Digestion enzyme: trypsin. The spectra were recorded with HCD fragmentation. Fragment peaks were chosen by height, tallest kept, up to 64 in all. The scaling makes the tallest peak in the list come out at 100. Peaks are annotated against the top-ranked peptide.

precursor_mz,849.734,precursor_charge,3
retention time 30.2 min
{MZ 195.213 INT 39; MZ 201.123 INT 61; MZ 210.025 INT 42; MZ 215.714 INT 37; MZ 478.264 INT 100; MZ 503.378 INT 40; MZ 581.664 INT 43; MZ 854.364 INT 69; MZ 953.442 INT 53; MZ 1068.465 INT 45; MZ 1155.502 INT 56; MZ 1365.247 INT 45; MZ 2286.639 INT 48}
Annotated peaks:
mz,ion
478.264,y4
854.364,y7
953.442,y8
1068.465,y9
1155.502,y10
201.123,b2
ID: SIESQEAKVC[Carbamidomethyl]FLSDVC[Carbamidomethyl]SEPAYK
Assignment confidence: fairly confident, 90%
Mods: carbamidomethylation on C10 and carbamidomethylation on C16 | Theoretical neutral mass: 2546.1669 Da | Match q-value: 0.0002 | Observed mass: 2546.180 Da